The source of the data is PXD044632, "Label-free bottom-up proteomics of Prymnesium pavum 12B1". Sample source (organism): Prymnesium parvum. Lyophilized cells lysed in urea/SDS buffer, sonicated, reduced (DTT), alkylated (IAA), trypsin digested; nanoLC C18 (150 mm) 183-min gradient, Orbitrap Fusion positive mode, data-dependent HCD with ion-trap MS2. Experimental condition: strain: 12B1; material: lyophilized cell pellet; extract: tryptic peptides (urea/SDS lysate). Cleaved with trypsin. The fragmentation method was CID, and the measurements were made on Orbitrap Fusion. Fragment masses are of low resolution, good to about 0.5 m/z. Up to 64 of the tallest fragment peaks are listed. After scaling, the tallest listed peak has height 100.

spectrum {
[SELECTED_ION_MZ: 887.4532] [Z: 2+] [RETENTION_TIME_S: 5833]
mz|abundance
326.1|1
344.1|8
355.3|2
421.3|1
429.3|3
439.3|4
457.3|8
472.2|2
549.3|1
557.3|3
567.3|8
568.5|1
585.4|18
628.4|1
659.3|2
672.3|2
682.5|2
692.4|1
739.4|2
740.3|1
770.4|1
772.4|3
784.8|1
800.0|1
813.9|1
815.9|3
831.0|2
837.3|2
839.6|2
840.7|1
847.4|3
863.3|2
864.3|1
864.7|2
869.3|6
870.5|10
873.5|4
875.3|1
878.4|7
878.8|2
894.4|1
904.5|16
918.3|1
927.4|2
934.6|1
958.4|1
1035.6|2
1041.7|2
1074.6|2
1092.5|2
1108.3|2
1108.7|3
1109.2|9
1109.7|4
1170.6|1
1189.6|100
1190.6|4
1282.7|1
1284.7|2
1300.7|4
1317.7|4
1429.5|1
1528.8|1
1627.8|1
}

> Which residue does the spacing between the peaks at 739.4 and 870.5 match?
Spacing 131.1 -> methionine (M), residue mass 131.0.

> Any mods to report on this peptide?
No modification to report.

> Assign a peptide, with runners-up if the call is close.
  TELLQPGMPDEAFVVK - high, 99%

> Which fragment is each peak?
b3	344.1
a4	429.3
b4-H2O	439.3
b4	457.3
a5	557.3
b5-H2O	567.3
b5	585.4
y12²⁺	659.3
b7	739.4
y14²⁺	772.4
b8	870.5
prec-H2O²⁺	878.4
y8	904.5
y10	1092.5
y11	1189.6
y11 iso1	1190.6
y12-NH3	1300.7
y12	1317.7
b15	1627.8

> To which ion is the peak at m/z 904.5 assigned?
Peak m/z 904.5 -> y8: the last 8 residues (PDEAFVVK), charge 1+.